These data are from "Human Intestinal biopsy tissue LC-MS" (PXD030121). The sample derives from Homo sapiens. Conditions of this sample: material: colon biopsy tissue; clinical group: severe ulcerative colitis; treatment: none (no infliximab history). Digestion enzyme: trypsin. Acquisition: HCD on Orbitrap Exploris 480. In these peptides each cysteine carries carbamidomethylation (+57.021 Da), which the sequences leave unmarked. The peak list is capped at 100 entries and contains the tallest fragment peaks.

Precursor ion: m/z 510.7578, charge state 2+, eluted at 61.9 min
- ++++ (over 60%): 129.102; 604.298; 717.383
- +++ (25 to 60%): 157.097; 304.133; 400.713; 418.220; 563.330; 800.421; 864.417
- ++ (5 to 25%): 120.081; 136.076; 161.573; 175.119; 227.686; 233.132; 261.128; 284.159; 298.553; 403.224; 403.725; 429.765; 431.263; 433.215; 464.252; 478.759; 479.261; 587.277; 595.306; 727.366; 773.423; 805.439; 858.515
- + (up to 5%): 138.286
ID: GVM(+15.99)LWGWR, probability 99%
PTMs: oxidation on M3
Elemental formula: C48H69N13O10S
Error: -0.1 ppm
Cleavages seen: 5 of 7
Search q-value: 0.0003
Source protein: Mucin-2 (MUC2, Q02817)
Position in protein: 643-650
Taxon: Homo sapiens
Observed mass: 1019.501 Da
Annotated peaks: 604.298: y4, 717.383: y5, 129.102: a2, 418.220: y3, 304.133: b3, 800.421: y6-CH4SO, 864.417: y6, 157.097: b2, 233.132: int. M(+15.99)L-CO, 175.119: y1, 479.261: precursor-CH4SO 2+ M+1, 478.759: precursor-CH4SO 2+, 261.128: int. M(+15.99)L, 587.277: y4-NH3